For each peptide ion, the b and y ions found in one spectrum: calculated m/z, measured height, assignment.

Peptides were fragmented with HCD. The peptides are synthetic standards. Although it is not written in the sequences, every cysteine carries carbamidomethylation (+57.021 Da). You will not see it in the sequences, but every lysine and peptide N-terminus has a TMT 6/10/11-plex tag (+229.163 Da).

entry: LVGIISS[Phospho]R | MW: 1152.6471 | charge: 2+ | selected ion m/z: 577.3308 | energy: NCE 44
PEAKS
175.119 = 19 [y1+]
343.254 = 63 [b1+]
442.323 = 25 [b2+]
499.344 = 100 [b3+]
612.428 = 84 [b4+]
725.512 = 19 [b5+]

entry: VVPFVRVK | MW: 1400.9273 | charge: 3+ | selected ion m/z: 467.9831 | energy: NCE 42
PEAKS
329.239 = 50 [b1+]
365.760 = 3 [y4++]
376.276 = 43 [y1+]
428.307 = 100 [b2+]
464.303 = 7 [b6++]
475.344 = 31 [y2+]
487.821 = 26 [y6++]
525.360 = 4 [b3+]
537.355 = 14 [y7++]
631.445 = 2 [y3+]
672.428 = 26 [b4+]
771.497 = 5 [b5+]
877.582 = 2 [y5+]
974.635 = 18 [y6+]
1073.703 = 5 [y7+]

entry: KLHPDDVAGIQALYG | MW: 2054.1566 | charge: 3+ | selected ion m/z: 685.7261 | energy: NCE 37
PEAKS
239.103 = 19 [y2+]
350.760 = 1 [b2++]
419.289 = 20 [b3++]
467.816 = 1 [b4++]
525.329 = 14 [b5++]
582.843 = 59 [b6++]
587.428 = 5 [b1+]
632.377 = 20 [b7++]
667.895 = 22 [b8++]
696.406 = 100 [b9++]
700.512 = 3 [b2+]
752.948 = 18 [b10++]
816.977 = 10 [b11++]
837.571 = 8 [b3+]
852.496 = 2 [b12++]
1164.678 = 1 [b6+]